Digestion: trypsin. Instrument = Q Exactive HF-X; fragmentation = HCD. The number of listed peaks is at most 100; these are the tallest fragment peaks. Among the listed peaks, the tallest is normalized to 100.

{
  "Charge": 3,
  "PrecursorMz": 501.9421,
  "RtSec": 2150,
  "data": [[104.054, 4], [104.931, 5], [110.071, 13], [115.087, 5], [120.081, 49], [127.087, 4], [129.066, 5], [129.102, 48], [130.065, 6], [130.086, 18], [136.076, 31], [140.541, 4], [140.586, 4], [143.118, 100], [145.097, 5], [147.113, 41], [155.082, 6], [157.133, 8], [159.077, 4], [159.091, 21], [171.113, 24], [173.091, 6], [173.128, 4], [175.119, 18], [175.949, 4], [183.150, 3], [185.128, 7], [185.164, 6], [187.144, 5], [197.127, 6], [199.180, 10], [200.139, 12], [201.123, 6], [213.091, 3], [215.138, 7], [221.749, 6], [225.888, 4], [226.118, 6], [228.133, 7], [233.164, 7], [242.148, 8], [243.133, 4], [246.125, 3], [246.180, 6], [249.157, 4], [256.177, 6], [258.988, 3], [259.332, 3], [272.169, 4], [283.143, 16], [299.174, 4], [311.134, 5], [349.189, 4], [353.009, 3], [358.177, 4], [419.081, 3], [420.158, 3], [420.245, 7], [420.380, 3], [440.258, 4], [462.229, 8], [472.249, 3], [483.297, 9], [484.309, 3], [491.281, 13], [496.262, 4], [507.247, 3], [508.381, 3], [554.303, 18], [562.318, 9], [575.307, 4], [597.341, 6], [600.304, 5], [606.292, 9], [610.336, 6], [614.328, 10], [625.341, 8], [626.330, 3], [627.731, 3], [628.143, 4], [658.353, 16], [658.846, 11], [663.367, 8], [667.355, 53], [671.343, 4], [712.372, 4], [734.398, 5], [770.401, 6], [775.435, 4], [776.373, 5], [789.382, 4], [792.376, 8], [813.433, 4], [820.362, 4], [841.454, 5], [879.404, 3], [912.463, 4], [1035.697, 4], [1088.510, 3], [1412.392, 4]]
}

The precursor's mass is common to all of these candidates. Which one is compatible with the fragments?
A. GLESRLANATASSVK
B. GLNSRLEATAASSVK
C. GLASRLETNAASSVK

GLNSRLEATAASSVK, listed as B. Matches (b and y ions) = 8 for A, 11 for B and 8 for C.

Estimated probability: 0.99
What each peak is: y1-H2O at 129.10, y1-NH3 at 130.09, a2 at 143.12, y1 at 147.11, b2 at 171.11, y2 at 246.18, y4 at 420.25, y5 at 491.28, prec-NH3+++ at 496.26, y6 at 562.32, y12++ at 610.34, y13-H2O++ at 658.35, y13-NH3++ at 658.85, y7 at 663.37, y13++ at 667.36, y8 at 734.40, b8 at 841.45